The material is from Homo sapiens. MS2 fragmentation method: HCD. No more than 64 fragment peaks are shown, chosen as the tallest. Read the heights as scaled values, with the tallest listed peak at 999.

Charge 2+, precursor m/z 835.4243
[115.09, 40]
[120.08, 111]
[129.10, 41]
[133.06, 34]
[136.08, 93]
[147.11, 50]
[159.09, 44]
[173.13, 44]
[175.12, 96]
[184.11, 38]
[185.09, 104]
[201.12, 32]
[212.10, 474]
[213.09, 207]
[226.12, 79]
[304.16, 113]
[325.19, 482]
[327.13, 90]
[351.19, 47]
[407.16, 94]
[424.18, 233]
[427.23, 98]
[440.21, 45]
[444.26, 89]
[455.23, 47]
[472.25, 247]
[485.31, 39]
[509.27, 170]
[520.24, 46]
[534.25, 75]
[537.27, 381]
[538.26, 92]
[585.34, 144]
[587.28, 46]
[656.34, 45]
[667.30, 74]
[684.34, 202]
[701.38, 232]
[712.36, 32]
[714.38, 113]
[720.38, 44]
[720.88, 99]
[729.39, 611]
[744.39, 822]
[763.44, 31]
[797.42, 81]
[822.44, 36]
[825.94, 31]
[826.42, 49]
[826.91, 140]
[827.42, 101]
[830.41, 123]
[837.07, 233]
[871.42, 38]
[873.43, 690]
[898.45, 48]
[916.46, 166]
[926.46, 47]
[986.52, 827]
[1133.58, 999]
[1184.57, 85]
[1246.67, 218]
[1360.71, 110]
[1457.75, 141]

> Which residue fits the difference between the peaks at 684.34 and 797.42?
Spacing 113.08 -> leucine or isoleucine (L/I), residue mass 113.08.

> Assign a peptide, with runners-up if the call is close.
PDPNLFIEPITEER (prob. 0.99)

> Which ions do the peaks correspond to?
1133.58,y9
986.52,y8
744.39,y6
873.43,y7
729.39,y12++
325.19,internal PNL
212.10,internal PN
537.27,b5
472.25,internal PNLF
424.18,b4
1246.67,y10
213.09,b2
684.34,b6
509.27,a5
585.34,internal PNLFI
1457.75,y12
826.91,precursor-NH3++
714.38,internal PNLFIE
304.16,y2
120.08,Imm-F
1360.71,y11
185.09,a2
720.88,y12-NH3++
175.12,y1
407.16,b4-NH3
327.13,internal DPN
797.42,b7
534.25,y4
667.30,b6-NH3
826.42,precursor-H2O++
926.46,b8
520.24,b5-NH3
656.34,a6
440.21,internal DPNL
720.38,y12-H2O++
184.11,internal PN-CO

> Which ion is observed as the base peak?
mz=1133.58; ion=y9; description=the last 9 residues (FIEPITEER), charge 1+

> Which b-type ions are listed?
b2, b4, b5, b6, b7 and b8.